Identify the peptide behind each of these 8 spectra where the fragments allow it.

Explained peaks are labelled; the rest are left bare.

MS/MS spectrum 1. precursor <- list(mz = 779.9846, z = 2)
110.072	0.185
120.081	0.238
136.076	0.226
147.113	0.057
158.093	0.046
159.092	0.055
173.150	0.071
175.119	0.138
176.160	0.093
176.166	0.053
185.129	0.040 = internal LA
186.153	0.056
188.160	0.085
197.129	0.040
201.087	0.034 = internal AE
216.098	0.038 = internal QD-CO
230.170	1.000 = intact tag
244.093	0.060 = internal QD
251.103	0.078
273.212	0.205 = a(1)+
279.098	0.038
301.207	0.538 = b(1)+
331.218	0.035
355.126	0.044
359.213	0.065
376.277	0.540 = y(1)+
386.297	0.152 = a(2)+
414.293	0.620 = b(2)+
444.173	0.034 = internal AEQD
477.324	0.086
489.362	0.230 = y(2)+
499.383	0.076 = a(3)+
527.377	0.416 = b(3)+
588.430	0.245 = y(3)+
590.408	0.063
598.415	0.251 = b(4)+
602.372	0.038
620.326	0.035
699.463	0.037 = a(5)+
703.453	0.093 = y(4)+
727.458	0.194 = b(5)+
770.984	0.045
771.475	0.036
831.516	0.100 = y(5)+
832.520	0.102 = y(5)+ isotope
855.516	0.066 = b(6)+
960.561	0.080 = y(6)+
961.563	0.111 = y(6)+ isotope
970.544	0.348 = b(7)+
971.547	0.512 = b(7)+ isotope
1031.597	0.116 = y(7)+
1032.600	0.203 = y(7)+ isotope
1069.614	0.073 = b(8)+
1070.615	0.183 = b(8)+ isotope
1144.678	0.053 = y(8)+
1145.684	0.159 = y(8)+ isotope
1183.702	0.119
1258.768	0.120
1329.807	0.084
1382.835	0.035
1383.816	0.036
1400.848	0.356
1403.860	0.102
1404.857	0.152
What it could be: {"[TMT6plex]-ALLAEQDVLK[TMT6plex] with an M+1 precursor": "99%"}
Molecular formula: C65[13C]8H126N14[15N]2O20; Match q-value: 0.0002; Observed mass: 1557.955 Da (M+1 peak); Residues whose order the peaks leave open: none

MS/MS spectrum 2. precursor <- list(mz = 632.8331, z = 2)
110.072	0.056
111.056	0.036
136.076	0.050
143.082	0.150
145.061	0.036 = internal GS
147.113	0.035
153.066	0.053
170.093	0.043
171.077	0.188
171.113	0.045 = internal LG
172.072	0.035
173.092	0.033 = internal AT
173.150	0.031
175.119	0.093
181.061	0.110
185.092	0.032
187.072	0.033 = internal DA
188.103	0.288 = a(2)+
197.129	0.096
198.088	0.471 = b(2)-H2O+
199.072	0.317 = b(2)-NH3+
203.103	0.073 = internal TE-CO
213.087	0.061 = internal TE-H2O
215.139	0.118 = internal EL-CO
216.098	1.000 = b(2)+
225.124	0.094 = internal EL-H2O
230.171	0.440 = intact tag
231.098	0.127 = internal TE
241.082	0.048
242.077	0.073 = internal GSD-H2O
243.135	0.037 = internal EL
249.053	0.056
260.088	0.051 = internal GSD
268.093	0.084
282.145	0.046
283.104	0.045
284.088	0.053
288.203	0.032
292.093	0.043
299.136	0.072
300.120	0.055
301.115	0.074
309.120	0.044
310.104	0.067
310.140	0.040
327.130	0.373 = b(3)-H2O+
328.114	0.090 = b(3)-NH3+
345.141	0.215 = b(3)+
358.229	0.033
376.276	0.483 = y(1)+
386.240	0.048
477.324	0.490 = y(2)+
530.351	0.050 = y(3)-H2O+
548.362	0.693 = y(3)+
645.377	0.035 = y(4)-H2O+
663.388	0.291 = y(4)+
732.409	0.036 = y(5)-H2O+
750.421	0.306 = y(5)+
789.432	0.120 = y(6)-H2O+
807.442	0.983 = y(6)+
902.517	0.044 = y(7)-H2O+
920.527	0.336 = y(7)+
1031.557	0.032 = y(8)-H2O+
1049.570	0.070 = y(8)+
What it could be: {"NTELGSDATK[TMT6plex]": "99%"}
Molecular formula: C49[13C]4H90N13[15N]O21; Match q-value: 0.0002; Observed mass: 1263.652 Da; Residues whose order the peaks leave open: N1-T2

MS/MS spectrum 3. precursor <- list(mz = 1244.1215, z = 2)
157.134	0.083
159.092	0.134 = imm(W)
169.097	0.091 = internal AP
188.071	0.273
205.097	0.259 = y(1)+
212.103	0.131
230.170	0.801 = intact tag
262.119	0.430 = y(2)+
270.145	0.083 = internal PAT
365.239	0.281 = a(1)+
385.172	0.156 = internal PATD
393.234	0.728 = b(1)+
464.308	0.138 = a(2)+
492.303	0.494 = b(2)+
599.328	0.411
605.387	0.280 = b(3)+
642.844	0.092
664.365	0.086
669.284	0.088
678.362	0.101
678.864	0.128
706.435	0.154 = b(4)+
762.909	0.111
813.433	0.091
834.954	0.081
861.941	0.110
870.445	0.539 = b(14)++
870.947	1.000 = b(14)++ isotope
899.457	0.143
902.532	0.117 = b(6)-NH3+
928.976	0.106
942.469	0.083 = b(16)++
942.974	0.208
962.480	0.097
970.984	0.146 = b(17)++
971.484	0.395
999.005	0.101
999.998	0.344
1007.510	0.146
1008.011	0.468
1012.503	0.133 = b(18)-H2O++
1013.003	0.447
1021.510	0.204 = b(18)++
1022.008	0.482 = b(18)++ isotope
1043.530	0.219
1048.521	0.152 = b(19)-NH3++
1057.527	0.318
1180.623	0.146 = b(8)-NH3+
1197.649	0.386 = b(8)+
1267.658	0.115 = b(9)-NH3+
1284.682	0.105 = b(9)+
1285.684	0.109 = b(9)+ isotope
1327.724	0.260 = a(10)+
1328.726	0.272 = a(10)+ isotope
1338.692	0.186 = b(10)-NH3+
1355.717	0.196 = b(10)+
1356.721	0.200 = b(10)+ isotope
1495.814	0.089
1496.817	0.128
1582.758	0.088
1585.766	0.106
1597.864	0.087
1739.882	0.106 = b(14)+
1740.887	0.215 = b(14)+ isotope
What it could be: {"[TMT6plex]-YVLTGRYDSAPATDGSGTALGW": "99%"}
Molecular formula: C108[13C]4H168N27[15N]O36; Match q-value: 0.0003; Observed mass: 2486.228 Da; Peptide ends: one end was not made by the enzyme; Residues whose order the peaks leave open: G5-D8, P11-D14, G15-S16, A19-L20

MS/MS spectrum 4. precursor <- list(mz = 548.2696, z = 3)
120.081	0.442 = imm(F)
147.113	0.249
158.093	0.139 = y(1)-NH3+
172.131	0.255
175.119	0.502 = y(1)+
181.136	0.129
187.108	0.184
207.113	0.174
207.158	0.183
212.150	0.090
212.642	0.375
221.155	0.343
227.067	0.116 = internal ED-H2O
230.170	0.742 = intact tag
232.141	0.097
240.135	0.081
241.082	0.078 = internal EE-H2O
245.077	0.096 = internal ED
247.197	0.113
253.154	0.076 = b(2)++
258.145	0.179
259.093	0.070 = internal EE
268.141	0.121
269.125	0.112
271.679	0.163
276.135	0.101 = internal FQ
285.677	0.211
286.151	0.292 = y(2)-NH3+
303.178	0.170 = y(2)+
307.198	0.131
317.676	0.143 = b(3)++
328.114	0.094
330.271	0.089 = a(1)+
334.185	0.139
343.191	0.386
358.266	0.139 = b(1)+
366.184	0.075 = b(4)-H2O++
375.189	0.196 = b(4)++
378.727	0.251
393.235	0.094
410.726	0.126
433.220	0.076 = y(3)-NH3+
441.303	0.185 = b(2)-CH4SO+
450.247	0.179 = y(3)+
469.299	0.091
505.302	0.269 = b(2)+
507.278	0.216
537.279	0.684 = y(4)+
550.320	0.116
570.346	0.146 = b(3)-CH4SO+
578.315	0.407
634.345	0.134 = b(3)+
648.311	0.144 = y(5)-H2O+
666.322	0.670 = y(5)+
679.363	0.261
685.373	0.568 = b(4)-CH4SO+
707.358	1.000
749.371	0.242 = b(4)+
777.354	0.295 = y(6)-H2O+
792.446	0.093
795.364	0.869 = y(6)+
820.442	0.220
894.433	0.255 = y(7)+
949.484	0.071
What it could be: {"[TMT6plex]-KM[Oxidation]EDVEESFQR": "50%", "K[TMT6plex]M[Oxidation]EDVEESFQR": "50%"}
The peaks do not settle the modification site.
Observed mass: 1641.787 Da

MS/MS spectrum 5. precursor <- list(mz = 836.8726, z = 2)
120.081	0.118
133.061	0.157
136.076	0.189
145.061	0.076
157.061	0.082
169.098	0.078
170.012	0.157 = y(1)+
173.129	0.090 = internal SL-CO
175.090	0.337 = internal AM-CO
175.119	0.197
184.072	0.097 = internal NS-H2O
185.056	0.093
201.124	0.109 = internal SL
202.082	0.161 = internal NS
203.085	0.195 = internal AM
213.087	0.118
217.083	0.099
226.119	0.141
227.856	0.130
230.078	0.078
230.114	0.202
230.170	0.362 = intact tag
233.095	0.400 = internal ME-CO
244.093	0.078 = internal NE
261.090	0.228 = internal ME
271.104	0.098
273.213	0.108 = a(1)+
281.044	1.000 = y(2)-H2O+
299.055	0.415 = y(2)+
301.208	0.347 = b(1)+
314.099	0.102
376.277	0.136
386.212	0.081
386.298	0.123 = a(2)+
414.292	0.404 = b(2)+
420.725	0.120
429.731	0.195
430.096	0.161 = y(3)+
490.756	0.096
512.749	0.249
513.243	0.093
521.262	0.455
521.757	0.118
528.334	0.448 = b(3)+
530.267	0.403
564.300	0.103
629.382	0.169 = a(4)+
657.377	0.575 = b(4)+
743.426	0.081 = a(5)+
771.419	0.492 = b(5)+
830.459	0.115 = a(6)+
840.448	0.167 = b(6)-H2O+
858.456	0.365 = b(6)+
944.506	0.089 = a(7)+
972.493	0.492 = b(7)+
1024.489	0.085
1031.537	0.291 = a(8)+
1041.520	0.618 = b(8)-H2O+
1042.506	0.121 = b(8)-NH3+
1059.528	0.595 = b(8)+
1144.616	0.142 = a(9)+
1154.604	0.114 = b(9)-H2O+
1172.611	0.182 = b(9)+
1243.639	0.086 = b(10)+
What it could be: {"[TMT6plex]-ALNENSNSLAMEC[Trioxidation]": "90%"}
Molecular formula: C62[13C]4H110N17[15N]O28S2; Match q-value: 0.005; Observed mass: 1671.731 Da; Residues whose order the peaks leave open: none

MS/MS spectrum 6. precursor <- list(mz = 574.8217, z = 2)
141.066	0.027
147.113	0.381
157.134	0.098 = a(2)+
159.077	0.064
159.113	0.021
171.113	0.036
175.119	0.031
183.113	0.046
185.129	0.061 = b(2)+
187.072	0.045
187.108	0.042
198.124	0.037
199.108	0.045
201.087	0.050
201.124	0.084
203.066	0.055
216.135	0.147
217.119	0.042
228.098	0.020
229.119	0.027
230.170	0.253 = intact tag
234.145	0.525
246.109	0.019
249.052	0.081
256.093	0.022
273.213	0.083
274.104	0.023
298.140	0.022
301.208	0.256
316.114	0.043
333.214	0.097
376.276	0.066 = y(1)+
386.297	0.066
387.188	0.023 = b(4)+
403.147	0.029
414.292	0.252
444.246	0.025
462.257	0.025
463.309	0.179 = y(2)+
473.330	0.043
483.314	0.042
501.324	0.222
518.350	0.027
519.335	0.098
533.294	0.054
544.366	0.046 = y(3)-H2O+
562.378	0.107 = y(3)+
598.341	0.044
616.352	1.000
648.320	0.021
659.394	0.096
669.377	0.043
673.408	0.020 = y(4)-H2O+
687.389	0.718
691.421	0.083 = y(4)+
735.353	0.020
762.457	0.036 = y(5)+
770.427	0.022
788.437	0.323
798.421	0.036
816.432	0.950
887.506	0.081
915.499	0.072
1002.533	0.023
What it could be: {"ALSDAEVSK[TMT6plex]": "90%"}
Molecular formula: C46[13C]4H86N11[15N]O18; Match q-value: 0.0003; Observed mass: 1147.629 Da; Residues whose order the peaks leave open: A1-L2, S3-D4

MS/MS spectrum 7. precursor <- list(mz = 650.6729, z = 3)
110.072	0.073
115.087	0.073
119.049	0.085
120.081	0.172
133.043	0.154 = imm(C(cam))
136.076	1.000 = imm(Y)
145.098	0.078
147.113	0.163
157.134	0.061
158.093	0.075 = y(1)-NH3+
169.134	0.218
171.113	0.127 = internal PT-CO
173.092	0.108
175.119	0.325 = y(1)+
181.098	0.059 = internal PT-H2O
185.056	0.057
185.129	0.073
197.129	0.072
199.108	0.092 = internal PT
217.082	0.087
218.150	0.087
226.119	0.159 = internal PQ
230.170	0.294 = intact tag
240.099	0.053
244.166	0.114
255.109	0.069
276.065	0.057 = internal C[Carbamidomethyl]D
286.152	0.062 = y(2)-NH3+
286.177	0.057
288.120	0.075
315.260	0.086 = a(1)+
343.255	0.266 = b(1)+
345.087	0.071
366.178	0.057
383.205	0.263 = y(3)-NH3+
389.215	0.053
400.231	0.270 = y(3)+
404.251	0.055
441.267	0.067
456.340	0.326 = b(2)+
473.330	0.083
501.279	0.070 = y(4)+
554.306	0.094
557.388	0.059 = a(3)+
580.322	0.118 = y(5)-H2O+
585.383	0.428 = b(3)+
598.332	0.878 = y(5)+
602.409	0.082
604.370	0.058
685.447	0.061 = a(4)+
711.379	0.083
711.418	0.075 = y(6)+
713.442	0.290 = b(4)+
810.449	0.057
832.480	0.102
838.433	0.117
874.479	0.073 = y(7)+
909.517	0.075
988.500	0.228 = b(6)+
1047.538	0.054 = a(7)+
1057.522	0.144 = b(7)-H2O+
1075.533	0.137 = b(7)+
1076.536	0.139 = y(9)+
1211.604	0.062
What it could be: {"[TMT6plex]-LLEQC[Carbamidomethyl]DSYIPTPQR with an M+1 precursor": "99%"}
Molecular formula: C82[13C]4H138N21[15N]O27S; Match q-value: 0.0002; Observed mass: 1948.997 Da (M+1 peak); Residues whose order the peaks leave open: P12-Q13

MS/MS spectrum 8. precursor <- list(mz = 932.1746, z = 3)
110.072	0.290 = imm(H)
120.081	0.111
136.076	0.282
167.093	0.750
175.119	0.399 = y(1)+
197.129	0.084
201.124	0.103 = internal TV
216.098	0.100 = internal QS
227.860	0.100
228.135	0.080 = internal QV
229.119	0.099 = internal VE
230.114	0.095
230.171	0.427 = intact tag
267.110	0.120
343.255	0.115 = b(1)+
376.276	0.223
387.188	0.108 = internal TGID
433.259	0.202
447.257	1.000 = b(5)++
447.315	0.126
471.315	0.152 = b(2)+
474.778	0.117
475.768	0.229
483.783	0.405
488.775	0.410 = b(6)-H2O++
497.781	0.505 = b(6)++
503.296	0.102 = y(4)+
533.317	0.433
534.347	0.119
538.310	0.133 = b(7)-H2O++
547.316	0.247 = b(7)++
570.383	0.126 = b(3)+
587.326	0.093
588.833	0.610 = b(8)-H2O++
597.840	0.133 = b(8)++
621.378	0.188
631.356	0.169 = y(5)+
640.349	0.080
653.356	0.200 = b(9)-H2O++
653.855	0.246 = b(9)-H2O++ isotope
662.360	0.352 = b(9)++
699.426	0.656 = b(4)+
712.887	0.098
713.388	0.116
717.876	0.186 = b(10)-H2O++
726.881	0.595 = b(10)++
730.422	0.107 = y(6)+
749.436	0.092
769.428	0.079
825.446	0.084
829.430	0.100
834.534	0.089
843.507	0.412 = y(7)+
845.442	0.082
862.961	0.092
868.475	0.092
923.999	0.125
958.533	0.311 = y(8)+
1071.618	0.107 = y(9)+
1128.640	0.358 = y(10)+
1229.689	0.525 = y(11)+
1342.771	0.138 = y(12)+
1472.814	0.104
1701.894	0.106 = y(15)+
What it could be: {"[TMT6plex]-LQVEH[Carbamidomethyl]TVTEEITGIDLVQSQIR": "90%"}
Molecular formula: C118[13C]4H205N32[15N]O41; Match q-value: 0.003; Observed mass: 2793.502 Da; Residues whose order the peaks leave open: S19-I21

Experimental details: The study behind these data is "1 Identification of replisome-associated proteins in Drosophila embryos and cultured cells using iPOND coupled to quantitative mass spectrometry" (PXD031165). Origin (species): Drosophila melanogaster. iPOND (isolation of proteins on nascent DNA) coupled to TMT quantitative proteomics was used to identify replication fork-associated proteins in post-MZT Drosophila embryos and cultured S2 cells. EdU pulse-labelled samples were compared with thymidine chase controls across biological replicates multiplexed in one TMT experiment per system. Experimental condition: extract: iPOND streptavidin pull-down of EdU-labelled nascent chromatin; multiplexed conditions: EdU pulse and thymidine chase replicates. Digested with trypsin. The data were collected using HCD fragmentation.